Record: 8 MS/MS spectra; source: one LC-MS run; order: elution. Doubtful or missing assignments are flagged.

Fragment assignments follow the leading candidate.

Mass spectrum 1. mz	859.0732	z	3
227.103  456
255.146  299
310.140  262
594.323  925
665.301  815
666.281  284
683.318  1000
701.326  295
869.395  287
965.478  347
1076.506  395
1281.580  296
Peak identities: int. PE (227.103); y2 (255.146); y5 (594.323); b9-H2O (683.318); b9 (701.326); b11 (869.395); y9 (965.478); y10-NH3 (1076.506)
Top candidate: GNGGGTASVPAPETSAQQDAANPELVH
Assignment confidence: 0.60
Close rivals: nothing close

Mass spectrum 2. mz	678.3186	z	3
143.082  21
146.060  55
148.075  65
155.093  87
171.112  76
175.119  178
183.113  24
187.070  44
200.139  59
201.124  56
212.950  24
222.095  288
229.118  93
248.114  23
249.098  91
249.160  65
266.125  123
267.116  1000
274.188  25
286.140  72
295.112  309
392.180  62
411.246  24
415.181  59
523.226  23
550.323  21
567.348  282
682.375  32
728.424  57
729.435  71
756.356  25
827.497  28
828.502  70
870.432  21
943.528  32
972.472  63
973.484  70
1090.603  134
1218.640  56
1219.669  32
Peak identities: int. LG (171.112); y1 (175.119); int. GE (187.070); int. ID-CO (201.124); int. ID (229.118); a2 (267.116); y2 (274.188); int. DLG (286.140); b2 (295.112); int. YID (392.180); int. DLGE (415.181); b4 (523.226); y4-NH3 (550.323); y4 (567.348); y5 (682.375)
Top candidate: MYIDLGEVAEDDDHRVR
Assignment confidence: 0.90
Close rivals: nothing close
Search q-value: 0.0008 | Source protein: Phenol 2-monooxygenase (MTE01_02650, A0A4Y3QJF0)

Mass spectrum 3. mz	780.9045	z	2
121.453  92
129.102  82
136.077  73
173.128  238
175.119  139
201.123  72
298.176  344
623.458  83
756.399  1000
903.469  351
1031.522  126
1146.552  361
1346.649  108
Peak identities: int. TV-CO (173.128); y1 (175.119); int. TV (201.123); b3-H2O (298.176); y7 (756.399); y8 (903.469); y9 (1031.522); y10 (1146.552)
Top candidate: LTTVDQFPLGQGER
Assignment confidence: 0.90
Close rivals: nothing close
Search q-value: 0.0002

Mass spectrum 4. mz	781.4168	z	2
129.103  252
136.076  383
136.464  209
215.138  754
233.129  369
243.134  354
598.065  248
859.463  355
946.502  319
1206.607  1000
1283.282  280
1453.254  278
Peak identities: y1-H2O (129.103); Imm-Y (136.076); a2 (215.138); b2 (243.134); y8 (859.463); y9 (946.502); y11 (1206.607)
Top candidate: EILPYSPNGPLYAK
Assignment confidence: 0.90
Close rivals: nothing close
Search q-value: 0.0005

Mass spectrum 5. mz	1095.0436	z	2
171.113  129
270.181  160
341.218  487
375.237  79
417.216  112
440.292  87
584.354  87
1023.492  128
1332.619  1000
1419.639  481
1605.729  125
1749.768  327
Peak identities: b2 (171.113); b3 (270.181); b4 (341.218); y4 (417.216); b5 (440.292); y9 (1023.492); y12 (1332.619); y13 (1419.639); y14 (1605.729); y16 (1749.768)
Top candidate: AVVAVGSWSPPDSQLYDNAGR
Assignment confidence: 0.90
Close rivals: nothing close
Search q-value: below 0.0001

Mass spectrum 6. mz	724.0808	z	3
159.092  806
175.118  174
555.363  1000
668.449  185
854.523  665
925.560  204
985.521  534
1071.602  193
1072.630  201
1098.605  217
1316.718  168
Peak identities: Imm-W (159.092); y1 (175.118); y5 (555.363); y6 (668.449); y7 (854.523); y8 (925.560); b10 (985.521); y9 (1072.630); b11 (1098.605); b13 (1316.718)
Top candidate: AGYIRPQAAGIFAWLPLGLR
Assignment confidence: 0.90
Close rivals: nothing close
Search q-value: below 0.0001

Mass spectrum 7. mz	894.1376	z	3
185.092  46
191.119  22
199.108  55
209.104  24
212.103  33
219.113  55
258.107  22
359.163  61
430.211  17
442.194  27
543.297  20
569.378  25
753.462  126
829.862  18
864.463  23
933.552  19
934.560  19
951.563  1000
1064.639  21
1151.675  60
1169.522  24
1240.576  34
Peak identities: int. PS (185.092); int. AF-CO (191.119); int. PT (199.108); int. AF (219.113); b3-H2O (258.107); b4-H2O (359.163); y5 (569.378); y7 (753.462); y9-H2O (933.552); y9-H2O iso1 (934.560); y9 (951.563); y10 (1064.639); y11 (1151.675); b12 (1169.522); b13 (1240.576)
Top candidate: SSTTTYESAVAAAFAASLPTPSPLIAR
Assignment confidence: 0.90
Close rivals: nothing close
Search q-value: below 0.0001

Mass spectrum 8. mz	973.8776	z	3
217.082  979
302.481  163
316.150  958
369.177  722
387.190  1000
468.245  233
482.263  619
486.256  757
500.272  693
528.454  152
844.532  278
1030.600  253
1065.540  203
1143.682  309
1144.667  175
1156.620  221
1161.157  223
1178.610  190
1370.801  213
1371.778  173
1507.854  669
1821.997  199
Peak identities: b3 (316.150); b4-H2O (369.177); b4 (387.190); b5-H2O (468.245); b5 (486.256); int. PTTSI (500.272); y8 (844.532); y10 (1030.600); y11 (1143.682); y22^2 (1161.157); y13 (1370.801); y14 (1507.854); y17 (1821.997)
Top candidate: EVSAVLPTTSIQSVHNILADLTTAGLIR
Assignment confidence: 0.60
Close rivals: AVSEVLPTTSIQSVHNILADLTTAGLIR (prob. 0.30)

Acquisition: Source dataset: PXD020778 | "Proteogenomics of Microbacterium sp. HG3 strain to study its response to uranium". Species of origin: Microbacterium sp. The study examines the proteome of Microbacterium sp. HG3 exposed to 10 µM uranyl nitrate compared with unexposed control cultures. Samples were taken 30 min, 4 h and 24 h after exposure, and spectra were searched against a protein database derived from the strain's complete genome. Proteins were separated by SDS-PAGE, gel bands were excised and digested with trypsin, and peptides were analysed by nanoLC-MS/MS with a 180-min gradient on a Q Exactive HF. The sample: strain: HG3. Digestion protease: trypsin. Instrument used: Q Exactive HF.